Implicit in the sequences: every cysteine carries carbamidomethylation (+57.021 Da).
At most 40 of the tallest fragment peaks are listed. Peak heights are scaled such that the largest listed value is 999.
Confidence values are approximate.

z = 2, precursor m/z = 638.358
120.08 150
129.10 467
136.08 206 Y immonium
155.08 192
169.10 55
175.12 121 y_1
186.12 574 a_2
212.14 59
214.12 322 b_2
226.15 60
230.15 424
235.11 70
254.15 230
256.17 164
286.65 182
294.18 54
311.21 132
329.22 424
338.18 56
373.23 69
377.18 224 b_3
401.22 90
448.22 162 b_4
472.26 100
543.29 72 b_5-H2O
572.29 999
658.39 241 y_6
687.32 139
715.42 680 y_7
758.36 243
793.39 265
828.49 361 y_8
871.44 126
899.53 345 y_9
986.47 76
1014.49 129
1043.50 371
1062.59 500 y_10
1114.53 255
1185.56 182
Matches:
1. NVYAIGPTATIR (very strong, 99%)
Modifications: none; Calculated mass: 1274.6983 Da; Share of listed intensity explained: 40%; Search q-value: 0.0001; Precursor neutral mass: 1274.701 Da; Residues the ladder does not order: N1-V2, P7-I11
Apparently also in the isolation window: TKVPGVFAAGDIADPHYR (3+, m/z 638.67): 230.15 (b_2), 329.22 (b_3), 338.18 (y_2), 572.29 (y_4), 687.32 (y_5), 758.36 (y_6), 871.44 (y_7), 986.47 (y_8), 1114.53 (y_10), 1185.56 (y_11)

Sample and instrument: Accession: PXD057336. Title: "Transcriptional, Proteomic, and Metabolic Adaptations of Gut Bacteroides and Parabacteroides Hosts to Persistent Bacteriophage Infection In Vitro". Protease for the digest: trypsin. The instrument in this experiment was Orbitrap Exploris 480; ions were fragmented by HCD.